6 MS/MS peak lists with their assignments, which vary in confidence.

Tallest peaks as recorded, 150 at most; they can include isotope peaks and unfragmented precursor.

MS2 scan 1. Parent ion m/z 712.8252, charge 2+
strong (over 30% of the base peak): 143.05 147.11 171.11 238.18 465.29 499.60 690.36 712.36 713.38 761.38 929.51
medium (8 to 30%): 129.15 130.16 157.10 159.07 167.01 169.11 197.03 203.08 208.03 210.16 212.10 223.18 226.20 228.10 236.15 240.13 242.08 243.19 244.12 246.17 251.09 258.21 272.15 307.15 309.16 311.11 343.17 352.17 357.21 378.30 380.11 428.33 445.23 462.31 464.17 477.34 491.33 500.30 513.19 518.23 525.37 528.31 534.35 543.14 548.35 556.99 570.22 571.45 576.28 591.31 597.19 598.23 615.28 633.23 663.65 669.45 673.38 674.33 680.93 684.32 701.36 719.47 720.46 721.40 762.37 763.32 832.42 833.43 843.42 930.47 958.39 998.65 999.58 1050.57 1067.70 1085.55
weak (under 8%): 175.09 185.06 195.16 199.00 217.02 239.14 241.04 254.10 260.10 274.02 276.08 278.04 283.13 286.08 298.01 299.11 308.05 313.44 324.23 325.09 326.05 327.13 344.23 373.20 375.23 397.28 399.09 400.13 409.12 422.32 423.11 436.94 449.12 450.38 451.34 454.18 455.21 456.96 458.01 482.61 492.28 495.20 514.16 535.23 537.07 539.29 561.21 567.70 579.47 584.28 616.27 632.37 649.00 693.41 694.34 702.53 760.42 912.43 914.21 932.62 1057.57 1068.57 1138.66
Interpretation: AVASS(+79.97)PAANNSEVK, probability 90%; else AVAS(+79.97)SPAANNSEVK, probability 10%
The peaks do not settle the modification site.
Taxon: Mus musculus
Peak annotations for the leading candidate: y1-H2O = 129.15 | a2 = 143.05 | y1 = 147.11 | b2 = 171.11 | b3 = 242.08 | y2 = 246.17 | b4-H2O = 311.11 | y3-H2O = 357.21 | y3 = 375.23 | y4-NH3 = 445.23 | y4 = 462.31 | y9²⁺ = 465.29 | b6-H3PO4 = 495.20 | y10-H3PO4²⁺ = 499.60 | y5 = 576.28 | y6 = 690.36 | y7 = 761.38 | y7 iso1 = 762.37 | y8 = 832.42 | y8 iso1 = 833.43 | y9-NH3 = 912.43 | y9 = 929.51 | y9 iso1 = 930.47 | y11-H3PO4 = 1085.55

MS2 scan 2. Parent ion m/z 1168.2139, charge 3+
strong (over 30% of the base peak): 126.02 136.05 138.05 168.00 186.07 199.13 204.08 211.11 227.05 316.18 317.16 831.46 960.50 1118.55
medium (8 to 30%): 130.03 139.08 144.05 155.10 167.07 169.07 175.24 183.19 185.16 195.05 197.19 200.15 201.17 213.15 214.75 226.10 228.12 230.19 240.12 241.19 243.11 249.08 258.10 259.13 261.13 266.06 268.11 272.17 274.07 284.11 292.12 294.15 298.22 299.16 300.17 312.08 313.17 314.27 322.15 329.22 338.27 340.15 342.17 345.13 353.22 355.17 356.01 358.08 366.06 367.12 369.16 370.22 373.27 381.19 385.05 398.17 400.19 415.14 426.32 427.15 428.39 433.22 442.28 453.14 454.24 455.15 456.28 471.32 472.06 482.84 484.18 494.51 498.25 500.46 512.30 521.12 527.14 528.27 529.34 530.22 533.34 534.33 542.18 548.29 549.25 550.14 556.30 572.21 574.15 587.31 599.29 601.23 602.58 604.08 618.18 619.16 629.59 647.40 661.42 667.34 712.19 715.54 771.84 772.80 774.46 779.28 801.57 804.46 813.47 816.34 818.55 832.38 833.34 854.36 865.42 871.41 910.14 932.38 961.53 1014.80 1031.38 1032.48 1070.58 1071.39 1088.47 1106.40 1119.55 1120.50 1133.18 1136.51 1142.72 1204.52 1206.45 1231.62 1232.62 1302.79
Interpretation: none found

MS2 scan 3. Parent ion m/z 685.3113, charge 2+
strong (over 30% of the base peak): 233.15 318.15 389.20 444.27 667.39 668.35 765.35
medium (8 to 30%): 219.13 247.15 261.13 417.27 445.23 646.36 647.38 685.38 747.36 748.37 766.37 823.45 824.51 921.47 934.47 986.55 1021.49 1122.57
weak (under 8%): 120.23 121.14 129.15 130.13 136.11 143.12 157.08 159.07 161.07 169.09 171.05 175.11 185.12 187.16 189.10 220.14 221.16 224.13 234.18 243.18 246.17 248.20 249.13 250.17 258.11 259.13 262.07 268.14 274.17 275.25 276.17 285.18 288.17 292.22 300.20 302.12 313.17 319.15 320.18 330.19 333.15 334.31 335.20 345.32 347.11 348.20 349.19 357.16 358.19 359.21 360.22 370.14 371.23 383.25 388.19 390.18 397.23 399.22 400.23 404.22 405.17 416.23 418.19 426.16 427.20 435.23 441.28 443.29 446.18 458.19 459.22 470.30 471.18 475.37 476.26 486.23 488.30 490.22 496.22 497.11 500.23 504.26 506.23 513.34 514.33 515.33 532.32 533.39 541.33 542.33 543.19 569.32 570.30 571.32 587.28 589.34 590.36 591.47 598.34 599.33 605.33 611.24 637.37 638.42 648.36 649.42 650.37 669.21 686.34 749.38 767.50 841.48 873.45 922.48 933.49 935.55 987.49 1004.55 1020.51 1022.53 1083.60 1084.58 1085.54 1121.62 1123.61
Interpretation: TSPYGVPGS(+79.97)PATR, probability 99%
Taxon: Mus musculus
Peak annotations: Y immonium = 136.11 | a2 = 161.07 | b2-H2O = 171.05 | y1 = 175.11 | b2 = 189.10 | b3-H2O = 268.14 | y2 = 276.17 | y4 = 444.27 | y4 iso1 = 445.23 | b5-H2O = 488.30 | b5 = 506.23 | y5-H3PO4 = 513.34 | y5-H3PO4 iso1 = 514.33 | y6-H3PO4 = 570.30 | y6-H3PO4 iso1 = 571.32 | b6-H2O = 587.28 | b6 = 605.33 | y5 = 611.24 | y7-H3PO4 = 667.39 | y6 = 668.35 | y6 iso1 = 669.21 | y7-H2O = 747.36 | y7-NH3 = 748.37 | y7-NH3 iso1 = 749.38 | y7 = 765.35 | y9-H3PO4 = 823.45 | y9-H3PO4 iso1 = 824.51 | y9 = 921.47 | y9 iso1 = 922.48 | y10-H3PO4 = 986.55 | y10-H3PO4 iso1 = 987.49 | y11-H3PO4 = 1083.60 | y10 = 1084.58 | y10 iso1 = 1085.54

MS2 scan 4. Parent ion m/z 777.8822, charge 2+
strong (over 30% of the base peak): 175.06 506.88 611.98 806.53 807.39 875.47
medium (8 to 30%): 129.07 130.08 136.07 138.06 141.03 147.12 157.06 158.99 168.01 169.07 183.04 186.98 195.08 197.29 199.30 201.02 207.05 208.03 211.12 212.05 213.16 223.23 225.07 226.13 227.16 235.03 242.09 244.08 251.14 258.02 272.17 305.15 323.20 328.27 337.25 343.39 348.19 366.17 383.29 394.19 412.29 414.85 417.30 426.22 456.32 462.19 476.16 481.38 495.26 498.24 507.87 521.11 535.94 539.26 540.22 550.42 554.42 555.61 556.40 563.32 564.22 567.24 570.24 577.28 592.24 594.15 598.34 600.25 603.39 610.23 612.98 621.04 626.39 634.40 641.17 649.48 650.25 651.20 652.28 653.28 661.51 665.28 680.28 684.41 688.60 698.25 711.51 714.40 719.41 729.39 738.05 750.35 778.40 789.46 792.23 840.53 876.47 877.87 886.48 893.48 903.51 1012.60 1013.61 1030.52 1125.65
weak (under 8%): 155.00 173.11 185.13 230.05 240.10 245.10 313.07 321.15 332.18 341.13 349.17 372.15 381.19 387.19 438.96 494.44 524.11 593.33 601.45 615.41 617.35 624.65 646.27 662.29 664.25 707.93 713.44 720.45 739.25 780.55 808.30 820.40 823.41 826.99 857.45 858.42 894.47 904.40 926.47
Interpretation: SFPLHS(+79.97)PVAGVAHR, probability 95%; else S(+79.97)FPLHSPVAGVAHR, probability 5%
The peaks do not settle the modification site.
Taxon: Mus musculus
Peak annotations for the leading candidate: y1-H2O = 157.06 | y1 = 175.06 | a2 = 207.05 | b2 = 235.03 | b3 = 332.18 | y3-NH3 = 366.17 | y3 = 383.29 | y10-H3PO4²⁺ = 506.88 | y5 = 539.26 | b5-H2O = 564.22 | y6-H2O = 592.24 | y6 = 610.23 | y12-H3PO4²⁺ = 611.98 | y8 = 806.53 | y8 iso1 = 807.39 | y9-H3PO4 = 875.47 | y9-H3PO4 iso1 = 876.47 | y11-H3PO4 = 1125.65

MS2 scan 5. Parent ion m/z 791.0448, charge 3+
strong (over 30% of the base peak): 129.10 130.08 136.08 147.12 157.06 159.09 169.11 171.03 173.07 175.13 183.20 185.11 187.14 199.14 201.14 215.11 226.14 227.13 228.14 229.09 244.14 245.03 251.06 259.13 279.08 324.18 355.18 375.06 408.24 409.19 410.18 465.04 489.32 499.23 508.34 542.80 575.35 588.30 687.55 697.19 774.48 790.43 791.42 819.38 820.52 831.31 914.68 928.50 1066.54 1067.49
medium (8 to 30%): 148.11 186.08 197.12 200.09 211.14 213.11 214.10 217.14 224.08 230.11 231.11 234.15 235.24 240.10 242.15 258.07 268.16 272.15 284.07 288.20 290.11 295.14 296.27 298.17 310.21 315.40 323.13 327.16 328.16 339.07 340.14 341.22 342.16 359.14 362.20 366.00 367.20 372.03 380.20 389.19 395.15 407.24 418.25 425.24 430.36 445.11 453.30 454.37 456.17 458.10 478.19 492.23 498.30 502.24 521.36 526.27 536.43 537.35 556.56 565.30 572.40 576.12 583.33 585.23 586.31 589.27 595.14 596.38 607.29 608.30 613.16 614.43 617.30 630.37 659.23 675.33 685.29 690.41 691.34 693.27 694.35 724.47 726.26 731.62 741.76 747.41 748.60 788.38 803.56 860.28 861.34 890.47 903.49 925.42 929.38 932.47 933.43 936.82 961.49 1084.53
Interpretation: GTPPETPPEALVSS(+79.97)PGSVVQADR, probability 80%; else GTPPETPPEALVS(+79.97)SPGSVVQADR, probability 15%; else GTPPET(+79.97)PPEALVSSPGSVVQADR, probability 5%
The peaks do not settle the modification site.
Taxon: Mus musculus
Peak annotations for the leading candidate: b2 = 159.09 | y1 = 175.13 | y2 = 290.11 | y4 = 489.32 | b6-H2O = 565.30 | b6 = 583.33 | y5 = 588.30 | y5 iso1 = 589.27 | y7 = 774.48 | y8 = 831.31 | y9 = 928.50 | y9 iso1 = 929.38 | y11-H3PO4 = 1084.53

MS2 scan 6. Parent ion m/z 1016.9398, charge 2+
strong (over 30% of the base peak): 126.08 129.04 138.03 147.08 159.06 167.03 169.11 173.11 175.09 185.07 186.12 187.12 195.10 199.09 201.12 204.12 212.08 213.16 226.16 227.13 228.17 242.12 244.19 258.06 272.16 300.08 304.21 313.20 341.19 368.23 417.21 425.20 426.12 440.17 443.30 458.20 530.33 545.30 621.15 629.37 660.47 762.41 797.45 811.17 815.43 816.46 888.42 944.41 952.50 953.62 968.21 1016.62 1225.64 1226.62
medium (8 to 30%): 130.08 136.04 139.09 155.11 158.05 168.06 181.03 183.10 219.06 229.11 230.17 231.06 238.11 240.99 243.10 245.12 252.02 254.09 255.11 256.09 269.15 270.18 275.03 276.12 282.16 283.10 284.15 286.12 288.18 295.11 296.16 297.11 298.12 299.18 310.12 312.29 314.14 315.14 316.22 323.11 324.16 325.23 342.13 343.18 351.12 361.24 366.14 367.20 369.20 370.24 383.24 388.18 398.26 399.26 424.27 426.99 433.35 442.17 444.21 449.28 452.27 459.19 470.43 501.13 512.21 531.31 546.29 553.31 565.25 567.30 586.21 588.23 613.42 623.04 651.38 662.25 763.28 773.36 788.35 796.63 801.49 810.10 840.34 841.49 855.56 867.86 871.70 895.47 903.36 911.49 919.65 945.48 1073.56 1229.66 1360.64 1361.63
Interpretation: no confident match

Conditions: Origin (species): Mus musculus. MS instrument: Orbitrap Fusion Lumos. Fragments were measured at unit resolution, so match them within 0.5 m/z.